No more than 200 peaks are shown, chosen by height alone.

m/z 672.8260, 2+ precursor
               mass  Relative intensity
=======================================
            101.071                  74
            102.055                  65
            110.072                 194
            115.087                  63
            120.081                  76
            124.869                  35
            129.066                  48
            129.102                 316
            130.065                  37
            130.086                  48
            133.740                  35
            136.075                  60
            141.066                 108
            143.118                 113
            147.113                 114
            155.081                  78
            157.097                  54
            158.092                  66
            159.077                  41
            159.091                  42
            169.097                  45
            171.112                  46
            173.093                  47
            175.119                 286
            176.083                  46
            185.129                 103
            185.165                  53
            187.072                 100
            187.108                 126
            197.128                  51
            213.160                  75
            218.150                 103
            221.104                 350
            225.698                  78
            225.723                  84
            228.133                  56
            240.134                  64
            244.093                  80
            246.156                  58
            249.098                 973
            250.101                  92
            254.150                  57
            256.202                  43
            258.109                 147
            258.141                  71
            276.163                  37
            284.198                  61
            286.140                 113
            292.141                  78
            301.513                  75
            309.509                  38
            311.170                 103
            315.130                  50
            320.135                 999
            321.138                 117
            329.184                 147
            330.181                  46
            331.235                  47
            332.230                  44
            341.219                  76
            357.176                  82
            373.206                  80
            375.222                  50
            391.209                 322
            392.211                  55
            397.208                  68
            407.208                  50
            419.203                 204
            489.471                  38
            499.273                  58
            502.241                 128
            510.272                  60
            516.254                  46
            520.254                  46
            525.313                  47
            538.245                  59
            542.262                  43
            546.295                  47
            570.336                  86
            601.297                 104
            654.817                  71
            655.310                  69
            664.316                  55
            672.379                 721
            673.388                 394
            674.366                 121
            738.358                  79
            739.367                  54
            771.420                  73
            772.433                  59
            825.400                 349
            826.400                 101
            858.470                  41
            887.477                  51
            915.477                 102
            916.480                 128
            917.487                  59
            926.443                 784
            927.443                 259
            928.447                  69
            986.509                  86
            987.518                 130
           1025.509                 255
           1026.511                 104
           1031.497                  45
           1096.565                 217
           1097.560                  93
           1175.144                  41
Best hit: [Gln->pyro-Glu]-QHAVTSTVMMTR
Confidence: 0.99
Other contenders: none in contention
Modified residues: cyclisation to pyroglutamate on the N-terminus; Theoretical neutral mass: 1343.6326 Da; Precursor mass error: +3.6 ppm; Share of listed intensity explained: 51%; Bonds covered: 9 of 11
Matched peaks:
m/z 101.071: Imm-Q
m/z 110.072: Imm-H
m/z 143.118: int AV-CO
m/z 158.092: y1-NH3
m/z 171.112: int AV
m/z 175.119: y1
m/z 221.104: a2
m/z 249.098: b2
m/z 250.101: b2 M+1
m/z 276.163: y2
m/z 292.141: a3
m/z 320.135: b3
m/z 321.138: b3 M+1
m/z 391.209: a4
m/z 392.211: a4 M+1
m/z 407.208: y3
m/z 419.203: b4
m/z 502.241: b5-H2O
m/z 520.254: b5
m/z 538.245: y4
m/z 664.316: parent-NH3^2
m/z 738.358: y6
m/z 739.367: y6 M+1
m/z 825.400: y7
m/z 826.400: y7 M+1
m/z 926.443: y8
m/z 927.443: y8 M+1
m/z 928.447: y8 M+2
m/z 1025.509: y9
m/z 1026.511: y9 M+1
m/z 1096.565: y10
m/z 1097.560: y10 M+1

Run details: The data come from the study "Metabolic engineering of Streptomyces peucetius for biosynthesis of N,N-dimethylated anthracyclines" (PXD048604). Organism of origin: Streptomyces peucetius subsp. caesius. Protein digestion was performed with trypsin. MS instrument: Q Exactive HF | fragmentation: HCD.